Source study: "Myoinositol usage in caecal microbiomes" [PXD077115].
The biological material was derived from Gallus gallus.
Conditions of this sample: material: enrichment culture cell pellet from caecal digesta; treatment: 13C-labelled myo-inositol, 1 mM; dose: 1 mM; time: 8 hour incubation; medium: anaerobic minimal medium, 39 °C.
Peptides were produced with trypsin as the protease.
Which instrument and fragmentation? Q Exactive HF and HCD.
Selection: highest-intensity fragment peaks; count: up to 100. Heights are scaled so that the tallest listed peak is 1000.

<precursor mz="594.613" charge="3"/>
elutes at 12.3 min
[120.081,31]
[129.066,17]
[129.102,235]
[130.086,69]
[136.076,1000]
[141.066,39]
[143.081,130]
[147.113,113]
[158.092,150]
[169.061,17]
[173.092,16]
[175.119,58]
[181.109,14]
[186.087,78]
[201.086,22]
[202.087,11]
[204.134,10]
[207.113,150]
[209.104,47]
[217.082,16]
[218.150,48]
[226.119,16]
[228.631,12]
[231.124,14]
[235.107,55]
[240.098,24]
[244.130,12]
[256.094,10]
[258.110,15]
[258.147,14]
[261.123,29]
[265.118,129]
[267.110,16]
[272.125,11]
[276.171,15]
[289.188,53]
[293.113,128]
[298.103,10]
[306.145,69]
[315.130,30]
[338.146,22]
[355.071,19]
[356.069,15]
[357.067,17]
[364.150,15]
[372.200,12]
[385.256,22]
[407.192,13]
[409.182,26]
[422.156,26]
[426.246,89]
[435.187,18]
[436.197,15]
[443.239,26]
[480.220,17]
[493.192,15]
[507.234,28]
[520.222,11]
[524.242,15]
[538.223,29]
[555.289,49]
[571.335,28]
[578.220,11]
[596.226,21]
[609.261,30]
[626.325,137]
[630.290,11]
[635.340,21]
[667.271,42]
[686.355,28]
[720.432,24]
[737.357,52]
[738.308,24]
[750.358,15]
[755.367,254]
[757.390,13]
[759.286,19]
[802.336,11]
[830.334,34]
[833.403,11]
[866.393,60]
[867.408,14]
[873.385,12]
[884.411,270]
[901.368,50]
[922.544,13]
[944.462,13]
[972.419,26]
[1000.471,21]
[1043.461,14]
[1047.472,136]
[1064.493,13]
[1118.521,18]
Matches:
1) NAEQFKDQADKANM[+15.9949]R | strong, 90%
Modified residues: oxidation on M14
Formula: C72H116N24O27S
Calculated mass: 1780.8162 Da
Intensity explained: 10%
Bonds covered: 6 of 14
Organism: Gallus gallus
Peaks accounted for:
120.081: Imm-F
158.092: a2
169.061: b2-NH3
175.119: y1
186.087: b2
298.103: b3-NH3
315.130: b3
372.200: y3-CH4SO
436.197: y3
443.239: y4-CH4SO
507.234: y4
686.355: y6-CH4SO
750.358: y6
757.390: y7-CH4SO